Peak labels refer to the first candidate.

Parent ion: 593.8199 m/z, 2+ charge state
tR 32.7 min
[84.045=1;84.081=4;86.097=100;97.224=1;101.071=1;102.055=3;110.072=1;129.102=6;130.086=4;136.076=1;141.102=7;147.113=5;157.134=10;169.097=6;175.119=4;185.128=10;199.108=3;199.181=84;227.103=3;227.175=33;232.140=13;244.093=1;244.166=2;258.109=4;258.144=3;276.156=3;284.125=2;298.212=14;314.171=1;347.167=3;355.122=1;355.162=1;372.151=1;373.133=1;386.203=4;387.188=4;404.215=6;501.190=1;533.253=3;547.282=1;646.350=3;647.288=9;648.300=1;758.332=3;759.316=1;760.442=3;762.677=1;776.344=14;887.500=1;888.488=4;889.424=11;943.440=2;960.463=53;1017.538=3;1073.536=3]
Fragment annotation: y(1) +K = 147.113, y(2) +E = 276.156, y(3) +Q = 404.215, y(4) +E = 533.253, y(6) +EN = 776.344, y(7) +L = 889.424, y(8) +A = 960.463, y(9) +I = 1073.536, b(2) +LI = 227.175, b(3) +A = 298.212, y(1)-H2O = 129.102, y(1)-NH3 = 130.086, y(2)-H2O = 258.144, y(3)-H2O = 386.203, y(3)-NH3 = 387.188, y(6)-H2O = 758.332, y(6)-NH3 = 759.316, y(8)-NH3 = 943.440, a(2) = 199.181, internal-IA-CO = 157.134, internal-IA = 185.128, internal-EN = 244.093, internal-EQ = 258.109, internal-ALE = 314.171, internal-ENE-H2O = 355.122, internal-NEQ = 372.151, internal-ENE = 373.133, internal-ENEQ = 501.190, immonium E-H2O = 84.045, immonium K-NH3 = 84.081, immonium L/I = 86.097, immonium Q = 101.071, immonium E = 102.055
Top candidate: LIALENEQEK
Probability correct: 99%
Formula: C51H87N13O19
Monoisotopic mass: 1185.6241 Da
Precursor error: +1.0 ppm
Backbone bonds with an ion: 8 of 9
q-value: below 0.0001
Protein match: DNA gyrase subunit A (gyrA, Q1DE91)
Residues: 855-864
Protein's organism: Myxococcus xanthus
Residues whose order the peaks leave open: E5-N6

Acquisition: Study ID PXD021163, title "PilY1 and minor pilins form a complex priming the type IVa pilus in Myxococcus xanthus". This one is from Myxococcus xanthus DK 1622. Sample details: strain: DK1622 derivative. Proteins were subjected to digestion with trypsin. The instrument was Q Exactive.